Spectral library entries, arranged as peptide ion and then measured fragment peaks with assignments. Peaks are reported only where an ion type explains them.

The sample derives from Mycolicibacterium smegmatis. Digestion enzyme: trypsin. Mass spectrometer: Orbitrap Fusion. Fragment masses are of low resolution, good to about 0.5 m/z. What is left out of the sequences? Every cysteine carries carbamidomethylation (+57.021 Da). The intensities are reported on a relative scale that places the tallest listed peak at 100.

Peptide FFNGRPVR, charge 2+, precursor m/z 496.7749
157.15: 9 "y1-H2O"; 158.07: 9 "y1-NH3"; 175.07: 65 "y1"; 257.13: 8 "y2-NH3"; 267.16: 41 "a2"; 274.22: 100 "y2"; 295.20: 11 "b2"; 349.74: 7 "y6 2+"; 354.32: 6 "y3-NH3"; 371.23: 20 "y3"
567.36: 17 "y5-NH3"; 622.38: 10 "b5"; 681.43: 42 "y6-NH3"; 682.44: 7 "y6-NH3 iso1"; 698.49: 6 "y6"; 701.40: 9 "b6-H2O"; 790.51: 15 "a7"; 818.49: 12 "b7"; 828.45: 16 "y7-NH3"; 829.44: 8 "y7-NH3 iso1"
Confidence: 99%

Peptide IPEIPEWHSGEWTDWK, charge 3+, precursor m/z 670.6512
129.17: 23 "y1-H2O"; 147.17: 27 "y1"; 159.08: 37 "immonium W"; 183.18: 22 "a2"; 211.20: 12 "b2"; 227.11: 100 "b4 2+"; 316.19: 10 "y2-NH3"; 333.23: 58 "y2"; 340.19: 26 "b3"; 550.24: 13 "b5"
573.46: 15 "y9 2+"; 779.27: 30 "y12 2+"; 836.12: 13 "y13 2+"; 921.47: 12 "y7"; 1008.43: 21 "y8"; 1009.43: 9 "y8 iso1"; 1145.44: 11 "y9"
Confidence: 98%

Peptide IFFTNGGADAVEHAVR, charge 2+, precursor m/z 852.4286
120.27: 33 "immonium F"; 174.99: 27 "y1"; 233.17: 100 "a2"; 261.15: 62 "b2"; 345.22: 29 "y3"; 465.24: 15 "y4-NH3"; 482.29: 62 "y4"; 598.57: 28 "y12 2+"; 611.29: 28 "y5"; 648.70: 34 "y13 2+"
710.34: 25 "y6"; 722.46: 19 "y14 2+"; 781.42: 30 "y7"; 896.62: 46 "y8"; 897.46: 28 "y8 iso1"; 967.47: 23 "y9"; 968.54: 17 "y9 iso1"; 1024.57: 22 "y10"; 1025.64: 17 "y10 iso1"; 1081.57: 76 "y11"
1082.56: 56 "y11 iso1"; 1195.58: 42 "y12"; 1196.66: 24 "y12 iso1"; 1296.68: 18 "y13"; 1297.77: 14 "y13 iso1"
Confidence: 99%